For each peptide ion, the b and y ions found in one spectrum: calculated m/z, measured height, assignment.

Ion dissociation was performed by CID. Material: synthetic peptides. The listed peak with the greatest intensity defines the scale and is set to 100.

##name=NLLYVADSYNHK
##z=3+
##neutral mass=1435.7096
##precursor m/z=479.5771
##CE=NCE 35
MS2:
147.113 [1][y1] 199.611 [1][y3^2+] 228.134 [9][b2] 281.143 [1][y4^2+] 284.172 [1][y2]
324.659 [2][y5^2+] 341.218 [5][b3] 382.172 [1][y6^2+] 398.215 [1][y3] 417.691 [1][y7^2+]
467.225 [3][y8^2+] 504.282 [1][b4] 548.757 [28][y9^2+] 561.278 [1][y4] 603.350 [1][b5]
605.299 [100][y10^2+] 648.310 [1][y5] 661.841 [4][y11^2+] 674.387 [1][b6] 763.337 [1][y6]
789.414 [1][b7] 834.374 [1][y7] 876.446 [1][b8] 933.442 [1][y8]

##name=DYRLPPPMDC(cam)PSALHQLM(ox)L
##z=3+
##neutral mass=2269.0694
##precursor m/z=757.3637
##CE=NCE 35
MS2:
218.103 [1][b3^2+] 279.098 [13][b2] 279.137 [13][y2] 323.171 [2][b5^2+] 329.173 [2][y5^2+]
371.698 [4][b6^2+] 392.221 [4][y3] 420.224 [5][b7^2+] 421.234 [1][y7^2+] 435.199 [4][b3]
464.750 [1][y8^2+] 513.276 [23][y9^2+] 520.280 [4][y4] 543.258 [12][b9^2+] 548.283 [17][b4]
593.291 [9][y10^2+] 623.273 [48][b10^2+] 645.336 [13][b5] 650.805 [10][y11^2+] 657.339 [19][y5]
671.800 [13][b11^2+] 716.325 [12][y12^2+] 742.388 [12][b6] 750.834 [2][b13^2+] 770.423 [7][y6]
807.376 [20][b14^2+] 813.378 [3][y14^2+] 839.441 [5][b7] 841.460 [9][y7] 861.904 [20][y15^2+]
875.906 [7][b15^2+] 918.446 [4][y16^2+] 928.492 [6][y8] 939.935 [8][b16^2+] 970.482 [11][b8]
996.477 [100][b17^2+] 996.497 [100][y17^2+] 1025.545 [28][y9] 1069.995 [10][b18^2+] 1078.028 [2][y18^2+]
1085.508 [15][b9] 1185.575 [3][y10] 1245.539 [11][b10] 1300.602 [2][y11] 1342.592 [1][b11]
1431.643 [1][y12] 1528.696 [1][y13]

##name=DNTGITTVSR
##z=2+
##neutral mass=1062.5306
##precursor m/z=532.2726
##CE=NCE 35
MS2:
175.119 [1][y1] 230.077 [1][b2] 262.151 [1][y2] 338.703 [1][y6^2+] 417.738 [3][y8^2+]
474.759 [3][y9^2+] 563.315 [100][y5] 602.278 [7][b6] 676.399 [16][y6] 703.326 [2][b7]
733.420 [44][y7] 802.394 [4][b8] 834.468 [23][y8] 889.426 [2][b9] 948.511 [1][y9]

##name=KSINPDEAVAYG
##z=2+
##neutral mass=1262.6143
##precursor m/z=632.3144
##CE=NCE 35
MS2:
216.134 [1][b2] 239.103 [9][y2] 310.140 [5][y3] 328.174 [1][b6^2+] 329.218 [1][b3]
409.208 [1][y4] 428.214 [1][b8^2+] 443.261 [4][b4] 477.748 [5][b9^2+] 480.245 [1][y5]
513.267 [25][b10^2+] 540.314 [1][b5] 594.798 [100][b11^2+] 609.288 [1][y6] 655.341 [1][b6]
724.315 [1][y7] 784.384 [2][b7] 821.368 [3][y8] 855.421 [3][b8] 935.411 [1][y9]
954.489 [18][b9] 1025.526 [39][b10] 1048.495 [1][y10] 1135.527 [1][y11] 1188.589 [1][b11]

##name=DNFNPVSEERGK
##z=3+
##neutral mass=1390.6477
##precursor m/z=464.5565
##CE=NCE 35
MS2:
147.113 [1][y1] 180.621 [1][y3^2+] 204.134 [1][y2] 230.077 [14][b2] 245.143 [1][y4^2+]
309.664 [1][y5^2+] 353.180 [5][y6^2+] 360.235 [4][y3] 377.146 [3][b3] 402.714 [3][y7^2+]
451.241 [69][y8^2+] 489.278 [1][y4] 491.188 [2][b4] 508.262 [34][y9^2+] 581.796 [100][y10^2+]
588.241 [1][b5] 594.768 [1][b10^2+] 618.321 [1][y5] 623.278 [2][b11^2+] 638.818 [3][y11^2+]
687.310 [12][b6] 705.353 [2][y6] 774.342 [1][b7] 804.421 [1][y7] 901.474 [1][y8]
903.384 [1][b8] 1015.517 [1][y9] 1032.427 [1][b9]

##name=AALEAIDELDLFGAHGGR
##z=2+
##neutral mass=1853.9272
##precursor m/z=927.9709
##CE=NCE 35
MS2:
289.162 [7][y3] 385.208 [7][b4] 426.221 [24][y4] 456.245 [18][b5] 465.233 [1][y9^2+]
497.258 [13][y5] 521.775 [1][y10^2+] 554.279 [65][y6] 569.329 [15][b6] 586.296 [2][y11^2+]
643.810 [2][y12^2+] 684.356 [12][b7] 700.352 [16][y13^2+] 701.348 [70][y7] 735.870 [18][y14^2+]
783.894 [2][b15^2+] 800.392 [14][y15^2+] 812.404 [2][b16^2+] 813.399 [22][b8] 814.432 [99][y8]
856.934 [15][y16^2+] 892.452 [4][y17^2+] 929.459 [1][y9] 1041.510 [33][b10] 1042.543 [57][y10]
1154.594 [15][b11] 1171.585 [53][y11] 1286.612 [100][y12] 1301.662 [9][b12] 1358.684 [3][b13]
1399.696 [34][y13] 1429.721 [5][b14] 1470.734 [18][y14] 1566.780 [21][b15] 1599.776 [3][y15]
1623.801 [5][b16] 1680.823 [4][b17] 1712.860 [1][y16]

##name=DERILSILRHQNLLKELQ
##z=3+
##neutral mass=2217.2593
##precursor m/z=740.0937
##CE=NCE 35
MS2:
245.077 [1][b2] 259.153 [1][y4^2+] 260.160 [7][y2] 314.177 [1][b5^2+] 372.237 [3][y6^2+]
389.203 [2][y3] 401.178 [2][b3] 414.235 [1][b7^2+] 429.258 [1][y7^2+] 493.287 [7][y8^2+]
514.262 [2][b4] 517.298 [10][y4] 548.827 [10][b9^2+] 617.357 [9][b10^2+] 627.346 [7][b5]
630.382 [8][y5] 681.386 [22][b11^2+] 696.410 [26][y11^2+] 714.378 [9][b6] 738.408 [1][b12^2+]
743.466 [1][y6] 794.950 [33][b13^2+] 796.468 [8][y13^2+] 827.462 [7][b7] 851.492 [100][b14^2+]
857.509 [6][y7] 909.552 [10][y15^2+] 915.539 [85][b15^2+] 940.546 [6][b8] 980.060 [39][b16^2+]
985.568 [4][y8] 987.602 [10][y16^2+] 1036.602 [74][b17^2+] 1096.647 [2][b9] 1122.627 [4][y9]
1233.706 [1][b10] 1278.728 [1][y10] 1475.808 [1][b12] 1705.012 [1][y14]

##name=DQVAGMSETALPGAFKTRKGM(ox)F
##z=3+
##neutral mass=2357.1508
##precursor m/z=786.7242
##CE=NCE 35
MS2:
244.093 [23][b2] 313.122 [2][y2] 343.161 [22][b3] 370.143 [1][y3] 378.197 [1][y6^2+]
414.198 [14][b4] 442.245 [1][y7^2+] 471.220 [7][b5] 498.238 [1][y4] 515.779 [4][y8^2+]
551.297 [2][y9^2+] 602.260 [7][b6] 628.334 [14][y11^2+] 654.339 [8][y5] 684.876 [7][y12^2+]
689.292 [15][b7] 720.395 [20][y13^2+] 755.387 [27][y6] 770.919 [28][y14^2+] 818.335 [2][b8]
835.440 [39][y15^2+] 878.956 [100][y16^2+] 883.482 [2][y7] 919.383 [5][b9] 944.476 [45][y17^2+]
990.420 [3][b10] 995.015 [3][b19^2+] 1023.525 [1][b20^2+] 1030.550 [20][y8] 1097.043 [2][b21^2+]
1101.587 [2][y9] 1103.504 [3][b11] 1122.069 [1][y21^2+] 1158.609 [1][y10] 1200.557 [8][b12]
1255.662 [1][y11] 1257.578 [2][b13] 1368.746 [1][y12] 1475.683 [1][b15]

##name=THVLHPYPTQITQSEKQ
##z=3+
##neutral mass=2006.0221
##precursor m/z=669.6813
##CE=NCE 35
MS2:
202.611 [1][y3^2+] 226.137 [1][b4^2+] 239.114 [14][b2] 246.127 [1][y4^2+] 275.171 [6][y2]
294.666 [1][b5^2+] 310.156 [1][y5^2+] 338.182 [12][b3] 343.193 [6][b6^2+] 360.680 [5][y6^2+]
404.214 [4][y3] 417.222 [2][y7^2+] 424.724 [36][b7^2+] 451.266 [6][b4] 473.251 [6][b8^2+]
481.251 [2][y8^2+] 491.246 [15][y4] 523.775 [9][b9^2+] 531.775 [1][y9^2+] 580.301 [74][y10^2+]
588.325 [100][b5] 619.305 [13][y5] 644.346 [35][b11^2+] 661.833 [2][y11^2+] 694.870 [11][b12^2+]
710.359 [36][y12^2+] 720.352 [48][y6] 758.899 [10][b13^2+] 778.889 [9][y13^2+] 802.415 [13][b14^2+]
833.436 [25][y7] 835.431 [23][y14^2+] 848.441 [65][b7] 866.936 [23][b15^2+] 884.965 [96][y15^2+]
930.984 [88][b16^2+] 945.494 [2][b8] 953.495 [2][y16^2+] 961.495 [9][y8] 1046.542 [4][b9]
1062.543 [5][y9] 1159.595 [53][y10] 1174.600 [6][b10] 1287.684 [4][b11] 1322.659 [1][y11]
1388.732 [1][b12] 1419.711 [4][y12] 1516.791 [1][b13] 1556.770 [1][y13] 1603.823 [1][b14]
1732.865 [1][b15]